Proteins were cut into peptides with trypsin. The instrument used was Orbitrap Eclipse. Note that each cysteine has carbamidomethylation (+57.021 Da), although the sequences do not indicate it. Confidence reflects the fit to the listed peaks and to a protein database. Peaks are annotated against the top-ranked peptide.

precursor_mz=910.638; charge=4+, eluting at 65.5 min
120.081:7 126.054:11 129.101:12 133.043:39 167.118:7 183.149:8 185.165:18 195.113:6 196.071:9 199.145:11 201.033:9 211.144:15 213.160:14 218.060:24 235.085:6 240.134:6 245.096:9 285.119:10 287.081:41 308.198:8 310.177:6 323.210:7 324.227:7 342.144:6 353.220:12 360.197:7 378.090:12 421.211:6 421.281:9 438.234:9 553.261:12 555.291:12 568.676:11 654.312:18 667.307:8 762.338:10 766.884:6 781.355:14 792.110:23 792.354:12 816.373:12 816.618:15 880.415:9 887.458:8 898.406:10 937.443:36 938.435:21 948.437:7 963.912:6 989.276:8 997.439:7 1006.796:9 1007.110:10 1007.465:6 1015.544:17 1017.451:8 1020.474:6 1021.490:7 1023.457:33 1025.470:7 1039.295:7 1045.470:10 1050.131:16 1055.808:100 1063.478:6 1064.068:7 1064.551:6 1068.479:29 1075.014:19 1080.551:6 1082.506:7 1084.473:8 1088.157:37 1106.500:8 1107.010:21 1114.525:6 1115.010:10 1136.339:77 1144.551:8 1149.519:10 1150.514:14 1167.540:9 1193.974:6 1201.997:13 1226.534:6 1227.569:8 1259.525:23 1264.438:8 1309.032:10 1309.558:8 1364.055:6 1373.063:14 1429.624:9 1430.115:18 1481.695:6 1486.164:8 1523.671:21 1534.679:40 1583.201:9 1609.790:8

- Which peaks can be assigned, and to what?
  C(cam) immonium 133.043
b2 218.060
y2 285.119
PPL internal 308.198
PLI internal 324.227
y3 342.144
b3 378.090
PPLI internal 421.281
y9++ 568.676
y27++++ 816.373
y27++++ iso1 816.618
y16++ 963.912
b9 1023.457
y8 1039.295
y26+++ 1055.808
y27+++ 1088.157
y9 1136.339
y19++ 1201.997
y20++ 1259.525
y10 1264.438
y21++ 1309.032
y22-H2O++ 1364.055
y22++ 1373.063
y23++ 1429.624
y23++ iso1 1430.115
y24++ 1486.164
y25++ 1534.679
y26++ 1583.201

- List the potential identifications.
  #1 GCCPPPLIQVDCCRPPVLQQKPGCCCCGHE (prob. 99%)
Probably co-isolated: VIM[+15.9949]SAPPKDDTPM[+15.9949]FVMGVNNDQYK [z=3] - b2 213.160, y2 310.177, b3 360.197, y3 438.234, y4 553.261, y5 667.307, y6 781.355, y7 880.415, y8 937.443, y9 1068.479